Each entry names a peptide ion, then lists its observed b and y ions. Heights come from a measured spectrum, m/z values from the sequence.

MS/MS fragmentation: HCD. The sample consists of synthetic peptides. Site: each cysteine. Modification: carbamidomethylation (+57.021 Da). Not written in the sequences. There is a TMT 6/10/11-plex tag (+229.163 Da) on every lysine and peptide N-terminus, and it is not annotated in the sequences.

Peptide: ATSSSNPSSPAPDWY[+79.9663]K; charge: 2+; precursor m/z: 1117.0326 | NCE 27
301.207	21	b1
376.276	28	y1
402.255	9	b2
489.287	9	b3
576.319	15	b4
619.305	14	y2
663.351	17	b5
777.394	100	b6
805.385	68	y3
874.447	8	b7
961.479	25	b8
1017.464	65	y5
1048.511	64	b9
1088.502	12	y6
1185.554	66	y7
1216.601	41	b11
1272.586	17	y8
1428.680	30	b13
1456.671	38	y10

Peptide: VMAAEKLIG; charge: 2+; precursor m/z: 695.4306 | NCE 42
329.239	100	b1
330.236	12	y4²⁺
460.279	62	b2
531.316	51	b3
544.831	47	b6²⁺
601.373	33	b7²⁺
602.353	43	b4
657.915	8	b8²⁺
659.465	24	y4
731.396	42	b5
788.508	12	y5
859.545	15	y6
1061.623	16	y8

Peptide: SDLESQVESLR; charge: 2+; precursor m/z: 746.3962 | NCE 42
175.119	100	y1
288.203	14	y2
317.202	18	b1
375.235	46	y3
432.229	95	b2
504.278	8	y4
545.313	33	b3
603.346	5	y5
674.356	47	b4
731.405	4	y6
761.388	19	b5
818.437	15	y7
889.446	28	b6
947.479	5	y8
988.515	6	b7
1060.563	17	y9
1117.557	4	b8
1175.590	3	y10
1204.589	2	b9

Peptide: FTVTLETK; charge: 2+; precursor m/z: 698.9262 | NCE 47
376.276	44	y1
377.239	100	b1
477.323	41	y2
478.286	82	b2
577.355	32	b3
606.366	15	y3
678.402	27	b4
719.450	9	y4
791.486	6	b5
820.498	8	y5
919.566	2	y6
920.529	5	b6
1020.614	1	y7
1021.577	1	b7

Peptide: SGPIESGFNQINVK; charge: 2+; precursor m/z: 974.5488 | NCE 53
317.202	79	b1
374.224	100	b2
376.276	37	y1
471.276	22	b3
475.344	11	y2
584.361	36	b4
589.387	7	y3
713.403	27	b5
800.435	10	b6
857.457	12	b7
1004.525	3	b8
1118.568	3	b9

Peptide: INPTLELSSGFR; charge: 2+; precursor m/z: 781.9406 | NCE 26
175.119	25	y1
343.254	97	b1
457.297	89	b2
466.241	4	y4
610.817	4	y11²⁺
666.357	33	y6
768.482	15	b5
795.400	10	y7
897.524	42	b6
1009.531	4	y9
1010.608	16	b7
1097.640	11	b8
1106.584	71	y10
1184.672	7	b9
1220.627	100	y11
1388.762	14	b11

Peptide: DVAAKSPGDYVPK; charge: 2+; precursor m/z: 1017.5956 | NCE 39
345.197	17	b1
376.276	12	y1
444.266	10	b2
473.328	100	y2
515.303	13	b3
515.818	2	b6²⁺
572.397	5	y3
586.340	9	b4
650.369	19	b9²⁺
731.901	5	b10²⁺
735.460	6	y4
760.448	1	y10²⁺
781.435	3	b11²⁺
845.501	2	y12²⁺
943.598	11	b5
1004.561	5	y7
1030.630	7	b6
1091.593	2	y8
1299.731	8	b9
1462.794	3	b10
1561.863	1	b11

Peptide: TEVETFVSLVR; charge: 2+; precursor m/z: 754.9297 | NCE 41
175.119	100	y1
274.187	9	y2
287.190	9	y5²⁺
331.218	25	b1
387.271	7	y3
460.260	53	b2
474.303	10	y4
559.329	30	b3
573.372	6	y5
688.371	48	b4
720.440	10	y6
789.419	62	b5
821.488	29	y7
936.488	47	b6
950.531	18	y8
1035.556	16	b7
1049.599	21	y9
1122.588	20	b8
1178.642	18	y10
1235.672	5	b9

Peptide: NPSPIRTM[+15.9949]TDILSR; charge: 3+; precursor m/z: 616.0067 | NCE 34
175.119	67	y1
344.213	83	b1
447.772	33	b6²⁺
488.319	100	y4
528.298	33	b3
603.346	33	y5
611.335	33	y10²⁺
679.850	83	b10²⁺
704.394	33	y6
736.392	17	b11²⁺
751.903	33	y13²⁺
792.935	17	b12²⁺

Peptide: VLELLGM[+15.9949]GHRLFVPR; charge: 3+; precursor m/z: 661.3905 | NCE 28
175.119	67	y1
329.239	67	b1
491.291	33	y8²⁺
571.365	67	b3
631.393	100	y5
684.449	33	b4
706.403	33	y12²⁺
806.466	33	b12²⁺
827.466	67	y14²⁺
856.000	100	b13²⁺
904.526	33	b14²⁺

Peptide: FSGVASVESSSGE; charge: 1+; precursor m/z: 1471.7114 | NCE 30
377.239	34	b1
379.146	2	y4
464.271	25	b2
466.178	4	y5
521.292	39	b3
595.221	4	y6
620.361	98	b4
691.398	91	b5
694.289	2	y7
778.430	100	b6
781.321	2	y8
877.498	55	b7
1006.541	82	b8
1093.573	31	b9
1095.480	2	y12
1180.605	17	b10
1267.637	12	b11
1324.658	7	b12

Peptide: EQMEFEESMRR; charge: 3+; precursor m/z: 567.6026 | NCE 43
166.114	2	y2²⁺
175.119	100	y1
275.150	24	y4²⁺
331.220	19	y2
339.671	18	y5²⁺
359.213	44	b1
404.193	4	y6²⁺
462.261	2	y3
477.727	15	y7²⁺
487.271	93	b2
542.248	4	y8²⁺
549.293	6	y4
607.768	4	y9²⁺
618.312	45	b3
678.335	6	y5
747.354	45	b4
807.378	3	y6
894.423	11	b5
1023.465	6	b6